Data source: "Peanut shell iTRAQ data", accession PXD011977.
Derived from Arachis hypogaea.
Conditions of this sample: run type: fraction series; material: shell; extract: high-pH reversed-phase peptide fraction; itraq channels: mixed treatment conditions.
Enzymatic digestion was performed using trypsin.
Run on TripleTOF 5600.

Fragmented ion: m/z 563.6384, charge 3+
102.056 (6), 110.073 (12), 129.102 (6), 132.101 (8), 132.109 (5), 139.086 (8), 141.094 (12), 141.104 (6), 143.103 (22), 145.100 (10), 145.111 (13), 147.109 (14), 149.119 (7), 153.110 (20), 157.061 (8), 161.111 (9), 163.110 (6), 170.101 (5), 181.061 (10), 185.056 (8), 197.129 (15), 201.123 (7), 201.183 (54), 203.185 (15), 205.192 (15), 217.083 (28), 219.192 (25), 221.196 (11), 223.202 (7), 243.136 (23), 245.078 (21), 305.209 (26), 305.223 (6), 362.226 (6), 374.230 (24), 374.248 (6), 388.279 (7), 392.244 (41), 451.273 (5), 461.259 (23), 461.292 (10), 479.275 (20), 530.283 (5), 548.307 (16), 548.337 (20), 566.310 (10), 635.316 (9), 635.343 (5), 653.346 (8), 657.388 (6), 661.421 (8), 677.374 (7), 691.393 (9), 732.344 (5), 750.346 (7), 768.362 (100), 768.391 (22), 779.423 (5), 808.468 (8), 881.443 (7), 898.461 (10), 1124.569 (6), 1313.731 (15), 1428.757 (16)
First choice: (itraq8)-SSSSDLK(itraq8)DEL (confidence 0.99)
Modifications: an iTRAQ 8-plex tag on the N-terminus and an iTRAQ 8-plex tag on K7
Error: -9.2 ppm
Observed mass: 1687.893 Da
Residues the ladder does not order: none
Labelled peaks:
102.056,E immonium
132.101,y1
243.136,y2-H2O
305.209,intact tag
392.244,b1
451.273,a2
461.259,b2-H2O
479.275,b2
548.307,b3-H2O
566.310,b3
653.346,b4
657.388,b7++
677.374,K(itraq8)DE internal
750.346,b5-H2O
768.362,b5
779.423,b9++
808.468,y4
881.443,b6
1313.731,b7
1428.757,b8